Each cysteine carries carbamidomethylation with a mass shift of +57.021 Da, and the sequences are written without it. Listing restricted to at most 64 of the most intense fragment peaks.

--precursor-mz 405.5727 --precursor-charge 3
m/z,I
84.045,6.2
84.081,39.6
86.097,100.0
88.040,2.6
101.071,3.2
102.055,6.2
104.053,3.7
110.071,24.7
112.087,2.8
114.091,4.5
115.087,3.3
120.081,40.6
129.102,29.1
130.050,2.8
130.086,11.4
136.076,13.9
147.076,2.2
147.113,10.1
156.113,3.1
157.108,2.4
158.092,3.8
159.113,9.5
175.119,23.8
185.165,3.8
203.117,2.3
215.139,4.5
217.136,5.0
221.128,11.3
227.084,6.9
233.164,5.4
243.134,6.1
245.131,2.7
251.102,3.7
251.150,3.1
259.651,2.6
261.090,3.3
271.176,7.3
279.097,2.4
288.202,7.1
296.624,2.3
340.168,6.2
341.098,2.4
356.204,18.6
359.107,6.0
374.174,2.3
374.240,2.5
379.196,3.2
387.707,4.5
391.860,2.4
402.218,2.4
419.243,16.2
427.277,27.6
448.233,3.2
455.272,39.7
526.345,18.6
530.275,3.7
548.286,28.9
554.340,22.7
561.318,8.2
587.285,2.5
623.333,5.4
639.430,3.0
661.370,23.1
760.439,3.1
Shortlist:
#1 RAAGVVLEMIR - almost certain, 99%
PTMs: none
Mass error: -0.2 ppm
Explained intensity: 57%
Bond coverage: 7 of 10
Observed mass: 1213.696 Da
Order not shown by the fragments: R1-G4
Interpreted peaks: E-H2O immonium = 84.045; L/I immonium = 86.097; E immonium = 102.055; M immonium = 104.053; R-NH3 immonium = 112.087; y1-H2O+ = 157.108; y1-NH3+ = 158.092; y1+ = 175.119; int(LE-CO) = 215.139; int(MI-CO) = 217.136; int(LE) = 243.134; int(MI) = 245.131; int(EM) = 261.090; y2-NH3+ = 271.176; y2+ = 288.202; b4+ = 356.204; int(LEM) = 374.174; y3-NH3+ = 402.218; y3+ = 419.243; a5+ = 427.277; b5+ = 455.272; a6+ = 526.345; y4-H2O+ = 530.275; y4+ = 548.286; b6+ = 554.340; y5+ = 661.370; y6+ = 760.439

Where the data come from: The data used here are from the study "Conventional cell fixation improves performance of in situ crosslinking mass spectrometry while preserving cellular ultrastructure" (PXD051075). Species in the dataset: Escherichia coli and Homo sapiens. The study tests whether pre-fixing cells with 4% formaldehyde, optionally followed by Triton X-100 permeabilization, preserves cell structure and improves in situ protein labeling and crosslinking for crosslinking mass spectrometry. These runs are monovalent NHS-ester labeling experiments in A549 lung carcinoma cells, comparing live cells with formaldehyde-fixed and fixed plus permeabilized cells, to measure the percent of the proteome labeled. Conditions of this sample: strain: A549; material: cells; treatment: 4% formaldehyde fixation + 0.1% Triton X-100 permeabilization; dose: 1 mM labeling reagent; time: 30 min labeling; medium: Ham's F-12K with 10% FBS. Protease for the digest: trypsin. Peptides were fragmented with HCD and the spectra were recorded on Orbitrap Eclipse.